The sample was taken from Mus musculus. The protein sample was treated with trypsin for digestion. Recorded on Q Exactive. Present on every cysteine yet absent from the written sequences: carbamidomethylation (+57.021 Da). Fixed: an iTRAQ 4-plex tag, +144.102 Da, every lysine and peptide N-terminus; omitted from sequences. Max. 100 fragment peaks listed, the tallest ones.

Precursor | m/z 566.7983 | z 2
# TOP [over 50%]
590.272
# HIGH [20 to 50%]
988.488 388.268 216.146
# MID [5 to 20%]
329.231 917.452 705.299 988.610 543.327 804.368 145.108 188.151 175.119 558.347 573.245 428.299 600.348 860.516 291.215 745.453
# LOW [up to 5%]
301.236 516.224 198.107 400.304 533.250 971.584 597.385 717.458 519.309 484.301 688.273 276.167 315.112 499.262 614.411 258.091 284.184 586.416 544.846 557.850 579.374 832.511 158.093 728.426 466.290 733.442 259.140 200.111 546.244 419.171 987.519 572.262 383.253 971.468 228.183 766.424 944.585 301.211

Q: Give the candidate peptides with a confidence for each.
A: ALVDGPCTR
Reliability: very high, 99%

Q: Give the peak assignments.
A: 145.108 intact tag; 158.093 y1-NH3; 175.119 y1; 188.151 a1; 216.146 b1; 258.091 int PC; 259.140 y2-NH3; 276.167 y2; 301.236 a2; 315.112 int GPC; 329.231 b2; 400.304 a3; 419.171 y3-NH3; 428.299 b3; 516.224 y4-NH3; 533.250 y4; 543.327 b4; 572.262 y5-H2O; 573.245 y5-NH3; 590.272 y5; 600.348 b5; 688.273 y6-NH3; 705.299 y6; 804.368 y7; 917.452 y8

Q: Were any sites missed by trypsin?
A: No.

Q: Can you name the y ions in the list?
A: y1, y2, y4, y5, y6, y7 and y8.